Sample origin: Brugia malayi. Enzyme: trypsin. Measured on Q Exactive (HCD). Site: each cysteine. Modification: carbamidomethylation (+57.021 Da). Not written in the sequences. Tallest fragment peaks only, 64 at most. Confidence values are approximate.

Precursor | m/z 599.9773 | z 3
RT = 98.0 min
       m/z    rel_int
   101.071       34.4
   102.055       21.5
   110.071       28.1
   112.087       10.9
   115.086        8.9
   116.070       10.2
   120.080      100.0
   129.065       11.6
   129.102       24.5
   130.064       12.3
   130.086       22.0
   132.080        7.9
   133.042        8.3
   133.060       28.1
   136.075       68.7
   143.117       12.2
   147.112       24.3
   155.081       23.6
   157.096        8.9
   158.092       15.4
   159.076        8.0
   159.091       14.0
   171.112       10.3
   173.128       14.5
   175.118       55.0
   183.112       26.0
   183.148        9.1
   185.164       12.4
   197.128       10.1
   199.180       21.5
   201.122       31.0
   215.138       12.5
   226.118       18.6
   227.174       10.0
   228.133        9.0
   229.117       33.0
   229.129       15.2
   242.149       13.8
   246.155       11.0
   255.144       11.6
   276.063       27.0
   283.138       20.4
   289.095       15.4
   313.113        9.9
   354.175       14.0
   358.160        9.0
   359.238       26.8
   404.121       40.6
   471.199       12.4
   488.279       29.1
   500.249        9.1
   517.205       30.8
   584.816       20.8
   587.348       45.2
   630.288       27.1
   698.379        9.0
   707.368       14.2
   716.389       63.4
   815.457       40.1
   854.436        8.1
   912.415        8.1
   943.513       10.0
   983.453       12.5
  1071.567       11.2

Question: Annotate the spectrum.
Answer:
  175.12 y1+
  246.16 y2+
  359.24 y3+
  488.28 y4+
  587.35 y5+
  716.39 y6+
  815.46 y7+
  943.51 y9+
  1071.57 y11+
  584.82 y12++
  276.06 b2+
  404.12 b3+
  517.21 b4+
  630.29 b5+
  912.42 b9+
  983.45 b10+
  158.09 y1-NH3+
  229.13 y2-NH3+
  698.38 y6-H2O+
  226.12 int PGA
  228.13 int GAV
  283.14 int PGAG
  354.18 int PGAGA
  358.16 int EVE
  101.07 imm Q
  102.06 imm E
  112.09 imm R-NH3
  133.04 imm C(cam)

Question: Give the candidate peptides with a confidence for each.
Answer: DCQLLPGAGAVEVELAR
How sure: firm, 99%